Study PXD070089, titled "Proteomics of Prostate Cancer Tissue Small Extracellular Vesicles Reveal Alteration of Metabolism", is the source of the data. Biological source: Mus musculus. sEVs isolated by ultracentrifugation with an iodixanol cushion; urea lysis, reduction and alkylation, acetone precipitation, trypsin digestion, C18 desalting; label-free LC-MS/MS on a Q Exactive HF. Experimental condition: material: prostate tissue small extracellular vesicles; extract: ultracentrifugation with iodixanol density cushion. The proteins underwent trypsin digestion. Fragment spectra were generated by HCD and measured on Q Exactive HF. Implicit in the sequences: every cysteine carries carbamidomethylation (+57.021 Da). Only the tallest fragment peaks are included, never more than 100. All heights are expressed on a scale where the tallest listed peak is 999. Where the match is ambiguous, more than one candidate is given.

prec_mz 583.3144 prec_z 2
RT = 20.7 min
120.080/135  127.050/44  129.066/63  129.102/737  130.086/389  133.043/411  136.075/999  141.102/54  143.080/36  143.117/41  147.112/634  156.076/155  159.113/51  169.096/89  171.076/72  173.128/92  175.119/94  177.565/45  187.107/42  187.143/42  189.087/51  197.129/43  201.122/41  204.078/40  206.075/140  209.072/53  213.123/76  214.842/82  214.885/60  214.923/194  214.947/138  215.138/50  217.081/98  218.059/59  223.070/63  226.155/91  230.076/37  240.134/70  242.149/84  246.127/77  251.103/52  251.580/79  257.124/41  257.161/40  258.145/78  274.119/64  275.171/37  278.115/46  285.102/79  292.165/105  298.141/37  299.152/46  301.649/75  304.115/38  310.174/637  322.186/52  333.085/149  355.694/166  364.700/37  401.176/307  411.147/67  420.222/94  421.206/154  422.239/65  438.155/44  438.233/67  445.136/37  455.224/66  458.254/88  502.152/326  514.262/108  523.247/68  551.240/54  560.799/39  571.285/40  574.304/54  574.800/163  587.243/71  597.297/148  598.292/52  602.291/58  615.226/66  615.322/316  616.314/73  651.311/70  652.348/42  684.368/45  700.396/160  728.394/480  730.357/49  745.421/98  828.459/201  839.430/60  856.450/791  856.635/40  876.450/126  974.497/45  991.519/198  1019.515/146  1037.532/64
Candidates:
1. REDITLQYK	confident
Modified residues: none
Chemical formula: C51H84N14O17
Theoretical neutral mass: 1164.6139 Da
Share of listed intensity explained: 55%
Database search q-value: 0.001
Protein match: Protein-glutamine gamma-glutamyltransferase 4 (Tgm4, A0A0R4J071)
Protein positions: 418-426
Species: Mus musculus
Order taken from the database: R1-D3, T5-L6
Identified fragments:
129.102	y1-H2O+
130.086	y1-NH3+
136.075	imm Y
147.112	y1+
187.143	internal-IT-CO
197.129	internal-IT-H2O
215.138	internal-IT
242.149	internal-LQ
292.165	y2-H2O+
299.152	b5-H2O++
310.174	y2+
355.694	b6-H2O++
364.700	b6++
401.176	b3+
420.222	y3-H2O+
421.206	y3-NH3+
438.233	y3+
514.262	b4+
574.304	precursor-H2O++
574.800	precursor-NH3++
597.297	b5-H2O+
700.396	a6+
728.394	b6+
828.459	a7+
839.430	b7-NH3+
856.450	b7+
991.519	a8+
1019.515	b8+
Probable co-eluting peptide: HM(ox)CGLCGDYNDDPKNDFQK, 4+, precursor 583.24. Ions: y2+ 275.171, b2+ 285.102, y3+ 422.239, b4+ 502.152, y5+ 651.311, y7+ 876.450